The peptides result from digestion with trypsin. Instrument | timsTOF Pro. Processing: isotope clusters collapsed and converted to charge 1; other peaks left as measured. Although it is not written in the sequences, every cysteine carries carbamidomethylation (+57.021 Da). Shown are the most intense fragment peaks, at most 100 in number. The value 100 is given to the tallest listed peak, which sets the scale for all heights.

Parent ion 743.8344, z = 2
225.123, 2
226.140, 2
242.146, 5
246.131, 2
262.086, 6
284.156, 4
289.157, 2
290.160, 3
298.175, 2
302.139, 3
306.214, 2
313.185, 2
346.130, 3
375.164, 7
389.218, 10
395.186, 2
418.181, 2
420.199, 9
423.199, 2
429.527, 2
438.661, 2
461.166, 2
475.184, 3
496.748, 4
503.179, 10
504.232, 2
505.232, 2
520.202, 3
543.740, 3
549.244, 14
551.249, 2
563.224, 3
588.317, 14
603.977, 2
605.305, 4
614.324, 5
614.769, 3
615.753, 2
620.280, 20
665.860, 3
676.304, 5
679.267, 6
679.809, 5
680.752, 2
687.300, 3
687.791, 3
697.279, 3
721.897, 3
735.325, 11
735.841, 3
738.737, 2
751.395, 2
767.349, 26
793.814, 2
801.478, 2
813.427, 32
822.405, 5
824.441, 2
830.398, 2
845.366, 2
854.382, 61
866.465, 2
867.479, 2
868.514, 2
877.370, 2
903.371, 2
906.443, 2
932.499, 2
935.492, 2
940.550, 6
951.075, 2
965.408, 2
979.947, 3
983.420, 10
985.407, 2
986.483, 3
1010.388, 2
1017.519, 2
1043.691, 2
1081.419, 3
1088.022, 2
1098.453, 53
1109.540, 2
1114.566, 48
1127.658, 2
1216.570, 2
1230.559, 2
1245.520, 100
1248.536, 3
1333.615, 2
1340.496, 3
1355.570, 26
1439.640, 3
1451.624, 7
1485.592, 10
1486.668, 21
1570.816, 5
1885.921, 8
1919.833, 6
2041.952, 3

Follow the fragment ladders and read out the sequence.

The precursor has m/z 743.8344 and charge 2+, which gives a neutral mass of 1485.654 Da.

y ladder from the C-terminus, baseline water + proton = 19.018:
y2 289.157: +270.139 = a gap, perhaps N + R
y3 420.199: +131.042 = M
y4 549.244: +129.045 = E
y5 620.280: +71.036 = A
y6 767.349: +147.069 = F
y7 854.382: +87.033 = S
y8 983.420: +129.038 = E
y9 1098.453: +115.033 = a mass that would fit D
y10 1245.520: +147.067 = F
MH+ - last y ion: 241.14 = a gap, perhaps L/I + Q

b series, read from the N-terminus, starting from a proton (1.007):
b2 242.146: +241.139 = a gap, perhaps L/I + Q
b3 389.218: +147.072 = F

That gives [241.139]F[115.033]ESFAEM[270.139]; these steps do not settle the rest.

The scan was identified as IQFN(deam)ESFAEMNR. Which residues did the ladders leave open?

IQ accounts for the 241.139 gap (calc. 241.143).
N(deam) accounts for the 115.033 gap (calc. 115.027).
NR accounts for the 270.139 gap (calc. 270.144).
Peptide mass: 1485.656 Da (calculated).

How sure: almost certain, 99%
Peaks accounted for: 225.123 b2-NH3; 242.146 b2; 289.157 y2; 389.218 b3; 420.199 y3; 520.202 internal-QFN(deam)E; 549.244 y4; 620.280 y5; 687.300 y11(2+); 735.325 parent-NH3(2+); 767.349 y6; 854.382 y7; 965.408 y8-H2O; 983.420 y8; 1081.419 y9-NH3; 1098.453 y9; 1245.520 y10; 1355.570 y11-H2O; 1486.668 parent